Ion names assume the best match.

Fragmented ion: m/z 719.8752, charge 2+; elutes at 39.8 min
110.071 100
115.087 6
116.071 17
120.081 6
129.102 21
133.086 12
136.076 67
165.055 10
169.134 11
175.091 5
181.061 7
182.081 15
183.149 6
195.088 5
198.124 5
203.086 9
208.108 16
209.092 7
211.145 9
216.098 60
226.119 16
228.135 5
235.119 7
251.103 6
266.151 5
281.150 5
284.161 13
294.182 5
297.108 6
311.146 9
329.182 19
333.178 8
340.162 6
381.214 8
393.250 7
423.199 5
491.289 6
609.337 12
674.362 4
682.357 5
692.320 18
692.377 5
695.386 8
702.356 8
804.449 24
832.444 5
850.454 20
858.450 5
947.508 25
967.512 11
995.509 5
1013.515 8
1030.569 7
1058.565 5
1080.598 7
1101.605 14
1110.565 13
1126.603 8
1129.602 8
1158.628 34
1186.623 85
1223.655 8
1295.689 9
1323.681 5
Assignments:
116.071  y1
850.454  y8
947.508  y9
1110.565  y10
1223.655  y11
216.098  b2
329.182  b3
1058.565  b9
1129.602  b10
1186.623  b11
1323.681  b12
235.119  y2-H2O
832.444  y8-H2O
1030.569  a9
1101.605  a10
1158.628  a11
1295.689  a12
195.088  internal GH
110.071  H immonium
136.076  Y immonium
Putative peptide: SQLYPERALAGHP (99%)
Elemental formula: C64H99N19O19; Precursor mass error: -0.4 ppm; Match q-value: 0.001; From protein: Lanosterol synthase (LSS, P48449); Protein positions: 720-732; Species: Homo sapiens; Observed mass: 1437.736 Da; Residues whose order the peaks leave open: S1-Q2, E6-L9

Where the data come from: The sample material stems from Homo sapiens. These peptides were analyzed without prior protease digestion. The spectra were recorded on orbitrap.